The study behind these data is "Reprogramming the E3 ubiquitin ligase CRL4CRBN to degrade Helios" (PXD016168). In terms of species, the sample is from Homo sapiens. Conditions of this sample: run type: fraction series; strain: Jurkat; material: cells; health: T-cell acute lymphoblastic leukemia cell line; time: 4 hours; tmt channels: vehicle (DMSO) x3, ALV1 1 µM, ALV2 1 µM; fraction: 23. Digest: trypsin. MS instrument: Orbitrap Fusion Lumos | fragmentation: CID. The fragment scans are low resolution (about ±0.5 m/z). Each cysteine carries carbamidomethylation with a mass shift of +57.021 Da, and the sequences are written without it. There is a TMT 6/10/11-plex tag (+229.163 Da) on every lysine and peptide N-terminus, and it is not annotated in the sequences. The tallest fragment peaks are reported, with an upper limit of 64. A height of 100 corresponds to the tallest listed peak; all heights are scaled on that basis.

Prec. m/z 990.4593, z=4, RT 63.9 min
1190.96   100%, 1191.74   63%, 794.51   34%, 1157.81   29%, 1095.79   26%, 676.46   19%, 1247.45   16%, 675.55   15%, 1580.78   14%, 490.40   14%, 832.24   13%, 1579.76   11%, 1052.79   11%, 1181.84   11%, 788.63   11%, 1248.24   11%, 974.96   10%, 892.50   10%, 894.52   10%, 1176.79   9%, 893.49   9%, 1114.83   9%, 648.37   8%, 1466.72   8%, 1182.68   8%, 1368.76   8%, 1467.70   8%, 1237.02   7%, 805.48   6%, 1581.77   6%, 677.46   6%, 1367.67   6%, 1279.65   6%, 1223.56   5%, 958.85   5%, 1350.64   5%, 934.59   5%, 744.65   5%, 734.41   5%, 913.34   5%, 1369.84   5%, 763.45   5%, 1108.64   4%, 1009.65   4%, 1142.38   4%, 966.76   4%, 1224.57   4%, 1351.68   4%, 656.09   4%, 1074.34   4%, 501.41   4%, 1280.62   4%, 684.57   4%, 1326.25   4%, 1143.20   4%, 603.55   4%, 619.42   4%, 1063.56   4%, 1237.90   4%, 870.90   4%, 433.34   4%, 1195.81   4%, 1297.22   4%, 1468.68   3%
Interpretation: SALM(ox)DESEDSGVIPGSHSENALHASEEEEGEGGK, 99%
Modifications: oxidation on M4
Precursor error: +0.4 ppm
Explained intensity: 50%
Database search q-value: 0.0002
Species: Homo sapiens
Observed mass: 3957.808 Da
Order taken from the database: S1-L3, S7-E8, S10-G11, P14-H23, S25-E26, G33-K34
Peak assignments: 433.34 y2+; 490.40 y3+; 501.41 b3+; 619.42 y4+; 648.37 b4+; 676.46 y5+; 677.46 y5+ M+1; 763.45 b5+; 794.51 y21+++; 805.48 y6+; 892.50 b6+; 894.52 b24+++; 934.59 y7+; 1063.56 y8+; 1108.64 b8+; 1181.84 y21-H2O++; 1190.96 y21++; 1223.56 b9+; 1224.57 b9+ M+1; 1247.45 y22++; 1279.65 y10+; 1280.62 y10+ M+1; 1350.64 y11+; 1351.68 y11+ M+1; 1367.67 b11+; 1368.76 y25++; 1466.72 b12+; 1467.70 b12+ M+1; 1579.76 b13+